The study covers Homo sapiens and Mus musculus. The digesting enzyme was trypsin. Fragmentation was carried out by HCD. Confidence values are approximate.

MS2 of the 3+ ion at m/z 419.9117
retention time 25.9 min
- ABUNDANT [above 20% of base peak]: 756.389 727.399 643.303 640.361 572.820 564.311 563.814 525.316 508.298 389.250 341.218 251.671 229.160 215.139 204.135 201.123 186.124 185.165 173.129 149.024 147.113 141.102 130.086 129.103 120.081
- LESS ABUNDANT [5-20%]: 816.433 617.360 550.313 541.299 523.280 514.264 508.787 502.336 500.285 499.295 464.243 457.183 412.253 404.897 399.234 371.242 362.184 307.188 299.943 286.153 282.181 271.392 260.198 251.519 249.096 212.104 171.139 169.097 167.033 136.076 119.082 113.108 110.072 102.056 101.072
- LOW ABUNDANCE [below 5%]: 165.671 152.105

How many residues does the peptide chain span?
10 amino acid residues.

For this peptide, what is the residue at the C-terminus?
Lysine, symbol K.

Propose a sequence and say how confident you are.
LERLEDLK[Carbamidomethyl]GK 90%

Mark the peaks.
572.820 [y9(2+)] | 756.389 [b6] | 129.103 [y1-H2O] | 204.135 [y2] | 389.250 [y3] | 251.671 [y4(2+)] | 508.298 [y8(2+)] | 186.124 [y2-H2O] | 564.311 [y9-NH3(2+)] | 147.113 [y1] | 563.814 [y9-H2O(2+)] | 215.139 [a2] | 130.086 [y1-NH3] | 371.242 [a3] | 514.264 [int. RLED] | 399.234 [b3] | 617.360 [y5] | 502.336 [y4] | 102.056 [imm. E] | 499.295 [y8-H2O(2+)] | 286.153 [int. ER]

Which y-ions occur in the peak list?
y1, y2, y3, y4, y5, y8 and y9.

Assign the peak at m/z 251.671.
At m/z 251.671 the ion is y4(2+), which denotes the last 4 residues (LKGK), charge 2+.

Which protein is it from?
Gag-Pol polyprotein (Mela, P70355, Mus musculus), residues 408 to 417; the same sequence is also encoded elsewhere (other genes: 2).

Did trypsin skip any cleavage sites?
The missed-cleavage count is 1, with no cut after R3.